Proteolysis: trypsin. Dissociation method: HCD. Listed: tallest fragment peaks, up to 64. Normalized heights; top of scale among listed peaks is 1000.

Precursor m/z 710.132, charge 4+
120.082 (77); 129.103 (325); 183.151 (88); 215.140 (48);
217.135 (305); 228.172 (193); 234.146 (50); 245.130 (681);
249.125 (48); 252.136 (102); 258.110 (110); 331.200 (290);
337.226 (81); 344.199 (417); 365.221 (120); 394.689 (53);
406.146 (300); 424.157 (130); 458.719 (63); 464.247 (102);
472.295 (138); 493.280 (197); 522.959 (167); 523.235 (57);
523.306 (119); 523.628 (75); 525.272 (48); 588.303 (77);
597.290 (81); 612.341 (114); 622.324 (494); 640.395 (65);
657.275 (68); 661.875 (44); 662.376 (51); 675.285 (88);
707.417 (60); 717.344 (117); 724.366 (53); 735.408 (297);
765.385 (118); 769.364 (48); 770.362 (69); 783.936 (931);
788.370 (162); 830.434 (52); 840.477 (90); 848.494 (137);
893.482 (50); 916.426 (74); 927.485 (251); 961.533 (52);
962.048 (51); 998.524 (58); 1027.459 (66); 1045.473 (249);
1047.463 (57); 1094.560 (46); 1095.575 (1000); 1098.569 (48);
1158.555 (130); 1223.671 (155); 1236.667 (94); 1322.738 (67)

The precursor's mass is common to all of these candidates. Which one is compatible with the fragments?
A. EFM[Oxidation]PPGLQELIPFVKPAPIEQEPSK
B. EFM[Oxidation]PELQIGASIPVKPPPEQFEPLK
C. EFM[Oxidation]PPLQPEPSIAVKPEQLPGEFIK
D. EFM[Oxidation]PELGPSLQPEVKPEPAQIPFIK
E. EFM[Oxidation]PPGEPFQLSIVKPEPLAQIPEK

The peptide is EFM[Oxidation]PPGLQELIPFVKPAPIEQEPSK (A). Counting the matched b and y ions gives 24 for A, 1 for B, 1 for C, 1 for D and 2 for E.

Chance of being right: 0.99
Interpreted peaks:
y2 234.146
y3 331.200
y5 588.303
y6 717.344
y7 830.434
y8 927.485
y8++ 464.247
y9 998.524
y10 1095.575
y11 1223.671
y11++ 612.341
y12 1322.738
y12++ 661.875
y13++ 735.408
y14++ 783.936
y14+++ 522.959
y15++ 840.477
y17++ 961.533
b3 424.157
b6 675.285
b7 788.370
b8 916.426
b9 1045.473
b10 1158.555
y1-H2O 129.103
b3-H2O 406.146
b6-H2O 657.275
b7-CH4SO 724.366
b7-H2O 770.362
b9-H2O 1027.459
b10-CH4SO 1094.560
a2 249.125
internal PF-CO 217.135
internal VK 228.172
internal PF 245.130
internal PPG 252.136
internal QE 258.110
internal PFV 344.199
internal PPGL 365.221
internal PFVK 472.295
internal PPGLQ 493.280
internal PGLQE 525.272
internal PIEQE 597.290
internal PPGLQE 622.324
F immonium 120.082
y12++ isotope 662.376